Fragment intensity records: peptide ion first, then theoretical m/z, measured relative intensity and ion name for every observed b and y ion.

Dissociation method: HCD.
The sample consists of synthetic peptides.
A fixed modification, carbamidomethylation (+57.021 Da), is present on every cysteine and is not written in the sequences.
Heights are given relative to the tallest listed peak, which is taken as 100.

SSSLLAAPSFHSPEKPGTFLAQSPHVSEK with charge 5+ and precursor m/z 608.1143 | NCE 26
147.1128 15 y1
175.0713 35 b2
262.1034 20 b3
300.1610 3 y5(2+)
348.6874 9 y6(2+)
363.1874 13 y3
375.1874 24 b4
392.2034 7 y7(2+)
456.2327 9 y8(2+)
462.2558 5 y4
488.2715 14 b5
491.7513 7 y9(2+)
499.9281 27 y14(3+)
542.6264 5 y15(3+)
559.3086 9 b6
565.2897 9 b17(3+)
593.2986 8 b12(2+)
599.3148 20 y5
617.9915 5 y17(3+)
621.8275 5 y11(2+)
647.0022 8 y18(3+)
647.9950 5 b19(3+)
672.3513 4 y12(2+)
692.6885 10 y19(3+)
696.3675 22 y6
749.3884 30 y14(2+)
770.7220 6 y21(3+)
783.3995 18 y7
803.0729 100 y22(3+)
813.4166 10 b24(3+)
813.4359 10 y15(2+)
826.7519 33 y23(3+)
850.4310 35 y24(3+)
888.1257 11 y25(3+)
911.4581 10 y8
926.4836 11 y17(2+)
969.9996 9 y18(2+)
982.4952 11 y9
1038.5291 5 y19(2+)

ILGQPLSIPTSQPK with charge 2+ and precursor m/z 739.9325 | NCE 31
147.1128 1 y1
227.1754 45 b2
244.1656 9 y2
284.1969 8 b3
372.2242 2 y3
412.2554 11 b4
459.2562 4 y4
509.3082 2 b5
534.3084 16 y10(2+)
560.3038 2 y5
622.3923 1 b6
657.3566 76 y6
709.4243 1 b7
770.4407 10 y7
822.5084 1 b8
857.4727 23 y8
970.5568 7 y9
1067.6095 100 y10
1252.6896 12 y12
1365.7737 1 y13

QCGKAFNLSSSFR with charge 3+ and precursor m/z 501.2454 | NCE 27
175.1190 9 y1
248.6293 2 y4(2+)
289.0965 3 b2
292.1454 2 y5(2+)
322.1874 4 y2
346.1180 1 b3
348.6874 1 y6(2+)
409.2194 14 y3
460.2263 2 b8(2+)
479.2431 1 y8(2+)
496.2514 58 y4
547.2584 4 b10(2+)
578.8091 2 y10(2+)
583.2834 100 y5
607.3198 18 y11(2+)
687.3351 13 y12(2+)
692.3185 4 b6
696.3675 21 y6
806.3614 2 b7
810.4105 6 y7
957.4789 3 y8
1028.5160 3 y9

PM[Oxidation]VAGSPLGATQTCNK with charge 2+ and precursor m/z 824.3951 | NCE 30
147.1128 6 y1
245.0954 100 b2
261.1557 9 y2
344.1638 53 b3
415.2010 28 b4
421.1864 14 y3
472.2224 6 b5
522.2341 23 y4
545.2715 5 y10(2+)
559.2545 19 b6
650.2927 10 y5
751.3403 23 y6
769.3913 5 b8
775.8687 2 y15(2+)
822.3774 11 y7
826.4128 2 b9
879.3989 37 y8
897.4499 3 b10
992.4830 7 y9
1089.5358 90 y10
1176.5677 16 y11
1233.5892 41 y12
1304.6263 36 y13
1403.6947 28 y14

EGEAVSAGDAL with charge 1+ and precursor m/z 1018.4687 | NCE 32
132.1019 3 y1
187.0713 47 b2
203.1390 15 y2
316.1139 86 b3
318.1660 6 y3
375.1874 11 y4
387.1510 100 b4
446.2245 12 y5
486.2195 26 b5
533.2566 31 y6
573.2515 9 b6
632.3250 6 y7
644.2886 9 b7
701.3101 5 b8
816.3370 9 b9
887.3741 5 b10

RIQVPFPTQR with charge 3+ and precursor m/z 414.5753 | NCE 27
175.1190 3 y1
199.6292 3 b3(2+)
249.1634 3 b4(2+)
251.1426 18 y4(2+)
270.1924 4 b2
297.6897 5 b5(2+)
303.1775 2 y2
324.6768 1 y5(2+)
373.2032 4 y6(2+)
398.2510 32 b3
404.2252 9 y3
497.3195 97 b4
501.2780 100 y4
594.3722 1 b5
648.3464 9 y5
741.4406 11 b6
745.3992 17 y6
844.4676 1 y7

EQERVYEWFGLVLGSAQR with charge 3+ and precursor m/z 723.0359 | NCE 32
175.1190 11 y1
258.1085 1 b2
303.1775 1 y2
365.7140 1 y7(2+)
374.2146 4 y3
461.2467 17 y4
467.7169 1 b7(2+)
518.2681 100 y5
543.2521 3 b4
560.7565 7 b8(2+)
631.3522 77 y6
634.2908 6 b9(2+)
642.3206 1 b5
662.8015 27 b10(2+)
719.3435 8 b11(2+)
730.4206 34 y7
805.3839 4 b6
843.5047 6 y8
900.5261 25 y9
934.4265 17 b7
1047.5946 4 y10
1120.5059 12 b8
1267.5742 4 b9
1324.5957 19 b10
1437.6797 7 b11
1536.7482 1 b12

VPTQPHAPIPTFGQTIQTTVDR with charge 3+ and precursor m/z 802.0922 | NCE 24
175.1190 8 y1
197.1284 5 b2
290.1459 9 y2
298.1761 2 b3
360.1878 3 y6(2+)
366.1954 5 b7(2+)
389.2143 8 y3
414.7218 7 b8(2+)
416.7298 4 y7(2+)
426.2347 9 b4
467.2536 2 y8(2+)
471.2638 30 b9(2+)
490.2620 15 y4
519.7902 4 b10(2+)
531.2829 4 y9(2+)
559.7936 4 y10(2+)
570.3140 14 b11(2+)
591.3097 33 y5
633.3279 11 y11(2+)
643.8482 15 b12(2+)
660.3464 4 b6
672.3589 14 b13(2+)
719.3682 64 y6
731.3835 20 b7
732.3781 100 y13(2+)
736.3882 28 b14(2+)
786.9121 30 b15(2+)
828.4363 2 b8
832.4523 45 y7
837.4465 7 y15(2+)
843.4541 16 b16(2+)
872.9650 3 y16(2+)
907.4834 13 b17(2+)
933.5000 43 y8
941.5203 72 b9
958.0073 2 b18(2+)
990.0209 9 y18(2+)
1008.5311 1 b19(2+)
1058.0653 1 b20(2+)
1061.5586 13 y9
1104.5740 4 y20(2+)
1118.5801 32 y10
1139.6207 10 b11
1153.1003 3 y21(2+)
1265.6484 11 y11
1286.6892 6 b12
1343.7107 4 b13
1366.6962 5 y12
1463.7489 12 y13
1471.7692 3 b14
1572.8169 1 b15
1673.8857 1 y15